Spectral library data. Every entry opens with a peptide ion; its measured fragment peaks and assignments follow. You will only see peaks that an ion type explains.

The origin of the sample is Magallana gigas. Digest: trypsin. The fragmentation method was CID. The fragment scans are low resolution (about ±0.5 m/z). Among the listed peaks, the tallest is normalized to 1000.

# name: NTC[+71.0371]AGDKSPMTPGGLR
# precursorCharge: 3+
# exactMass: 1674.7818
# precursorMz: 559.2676
idx       Peak m/z  rel_int   assignment
=======================================
1         216.06    101       b2
2         250.25    351       y5++
3         390.21    96        b3
4         402.36    176       y4
5         414.88    820       y8++
6         424.89    192       b8++
7         458.24    163       y9++
8         473.34    100       b9++
9         499.32    1000      y5
10        500.35    302       y5 isotope
11        589.37    700       b11++
12        600.29    239       y6
13        601.33    106       y6 isotope
14        608.44    506       y12++
15        643.97    601       y13++
16        731.03    971       y14++
17        828.39    220       y8
18        848.36    360       b8
$$$$
P(correct): 85%